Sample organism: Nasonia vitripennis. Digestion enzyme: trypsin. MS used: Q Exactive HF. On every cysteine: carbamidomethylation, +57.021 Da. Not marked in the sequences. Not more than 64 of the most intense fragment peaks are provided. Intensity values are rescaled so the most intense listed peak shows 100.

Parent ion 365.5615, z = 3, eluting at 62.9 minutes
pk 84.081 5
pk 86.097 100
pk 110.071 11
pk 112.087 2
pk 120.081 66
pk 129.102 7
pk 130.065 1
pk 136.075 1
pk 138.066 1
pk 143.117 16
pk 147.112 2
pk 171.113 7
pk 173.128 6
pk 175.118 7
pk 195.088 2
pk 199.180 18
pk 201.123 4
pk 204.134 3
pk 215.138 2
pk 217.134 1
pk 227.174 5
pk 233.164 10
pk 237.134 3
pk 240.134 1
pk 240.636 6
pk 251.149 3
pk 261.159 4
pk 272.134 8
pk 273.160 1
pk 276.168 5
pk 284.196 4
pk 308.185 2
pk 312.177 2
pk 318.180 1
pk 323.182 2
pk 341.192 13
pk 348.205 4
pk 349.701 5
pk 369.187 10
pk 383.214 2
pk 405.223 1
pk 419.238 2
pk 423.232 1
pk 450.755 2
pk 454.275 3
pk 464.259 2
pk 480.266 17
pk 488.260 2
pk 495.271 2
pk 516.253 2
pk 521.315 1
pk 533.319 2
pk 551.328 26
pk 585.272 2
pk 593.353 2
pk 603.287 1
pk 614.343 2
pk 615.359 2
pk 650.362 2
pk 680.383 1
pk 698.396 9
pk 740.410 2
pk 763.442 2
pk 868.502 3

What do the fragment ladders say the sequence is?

A neutral mass of 1093.663 Da follows from the precursor at m/z 365.5615 with charge 3+.

The y-ion series, read from the C-terminus, with a start of 19.018 (water plus a proton):
y1 147.112: +128.094 = K
y2 204.134: +57.022 = G
y3 341.192: +137.058 = H
y4 454.275: +113.083 = L/I
y5 551.328: +97.053 = P
y6 698.396: +147.068 = F
y8 868.502: +170.106 = a gap, perhaps A + V, or G + L/I
From the final y ion to the whole peptide (MH+): 226.17 = possibly L/I + L/I

Start at 1.007 (a proton) and follow the b series from the N-terminus:
b2 227.174: +226.167 = possibly L/I + L/I
b3 284.196: +57.022 = G

Across the two ladders, b 284.196 to the complement of y 698.396: 113.09 = L/I

Putting the steps together: [226.167 Da]GLFPLHGK. This is not a full sequence. L stands for leucine or isoleucine, which have the same mass.

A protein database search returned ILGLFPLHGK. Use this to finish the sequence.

Gap 226.167 -> IL (226.168)
Total: 1093.665 Da calculated, 1093.663 Da from the precursor.

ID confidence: secure, 99%
Fragment annotation:
imm. K-NH3	84.081
imm. L/I	86.097
imm. H	110.071
imm. F	120.081
y1-H2O	129.102
int LG-CO	143.117
y1	147.112
int LG	171.113
int HG	195.088
a2	199.180
y2	204.134
b2	227.174
int LF-CO	233.164
int LH	251.149
int LF	261.159
y5++	276.168
b3	284.196
int GLF	318.180
y3-H2O	323.182
y3	341.192
int PLH	348.205
y6++	349.701
int PLHG	405.223
y4	454.275
int FPLH	495.271
y5	551.328
y6	698.396
y8	868.502